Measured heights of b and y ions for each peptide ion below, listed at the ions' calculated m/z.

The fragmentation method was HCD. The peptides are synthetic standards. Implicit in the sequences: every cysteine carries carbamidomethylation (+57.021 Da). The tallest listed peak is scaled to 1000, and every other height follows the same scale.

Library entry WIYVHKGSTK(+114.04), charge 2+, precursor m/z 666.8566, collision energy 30
BEGIN PEAKS
261.156:210 (y1)
300.171:410 (b2)
362.203:100 (y2)
386.209:60 (y6²⁺)
463.234:170 (b3)
506.257:70 (y4)
517.275:280 (y8²⁺)
573.817:100 (y9²⁺)
634.352:250 (y5)
771.411:520 (y6)
870.479:270 (y7)
1033.542:1000 (y8)
1146.627:100 (y9)
END PEAKS

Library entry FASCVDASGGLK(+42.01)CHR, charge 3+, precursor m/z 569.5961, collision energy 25
BEGIN PEAKS
175.119:50 (y1)
219.113:800 (b2)
306.145:90 (b3)
312.178:40 (y2)
378.203:20 (y5²⁺)
406.713:40 (y6²⁺)
435.224:80 (y7²⁺)
466.175:20 (b4)
472.209:100 (y3)
478.740:130 (y8²⁺)
514.259:270 (y9²⁺)
565.244:10 (b5)
571.772:770 (y10²⁺)
621.306:970 (y11²⁺)
642.314:110 (y4)
701.322:690 (y12²⁺)
755.398:20 (y5)
780.356:1000 (y14²⁺)
812.420:50 (y6)
869.441:120 (y7)
956.473:140 (y8)
1027.510:80 (y9)
1142.537:80 (y10)
END PEAKS

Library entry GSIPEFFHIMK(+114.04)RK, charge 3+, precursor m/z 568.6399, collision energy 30
BEGIN PEAKS
395.242:10 (y5²⁺)
463.771:30 (y6²⁺)
537.305:30 (y7²⁺)
545.352:10 (y3)
610.840:140 (y8²⁺)
675.361:120 (y9²⁺)
676.392:70 (y4)
723.887:1000 (y10²⁺)
780.429:30 (y11²⁺)
789.476:50 (y5)
926.535:50 (y6)
1073.604:20 (y7)
END PEAKS

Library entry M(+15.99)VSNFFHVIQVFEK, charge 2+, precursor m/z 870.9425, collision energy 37
BEGIN PEAKS
147.113:820 (y1)
247.111:760 (b2)
276.155:590 (y2)
334.143:240 (b3)
423.224:1000 (y3)
440.195:250 (b7²⁺)
448.186:150 (b4)
489.729:190 (b8²⁺)
500.285:70 (y8²⁺)
522.292:360 (y4)
595.254:230 (b5)
610.300:50 (b10²⁺)
650.351:280 (y5)
742.323:170 (b6)
747.891:60 (y12²⁺)
763.435:630 (y6)
862.503:360 (y7)
879.382:410 (b7)
978.450:280 (b8)
999.562:510 (y8)
1091.534:290 (b9)
1146.631:220 (y9)
1219.593:270 (b10)
1494.774:180 (y12)
END PEAKS

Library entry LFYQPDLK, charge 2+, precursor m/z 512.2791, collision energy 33
BEGIN PEAKS
260.197:50 (y2)
261.160:1000 (b2)
472.277:100 (y4)
763.398:267 (y6)
910.467:883 (y7)
END PEAKS

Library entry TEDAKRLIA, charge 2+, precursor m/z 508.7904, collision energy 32
BEGIN PEAKS
203.139:40 (y2)
231.098:360 (b2)
300.713:10 (y5²⁺)
336.232:110 (y6²⁺)
346.124:220 (b3)
351.182:40 (b6²⁺)
393.745:360 (y7²⁺)
407.725:90 (b7²⁺)
417.162:20 (b4)
458.267:180 (y8²⁺)
464.267:190 (b8²⁺)
472.324:110 (y4)
600.419:190 (y5)
671.456:340 (y6)
701.358:60 (b6)
786.483:1000 (y7)
814.442:70 (b7)
915.526:90 (y8)
END PEAKS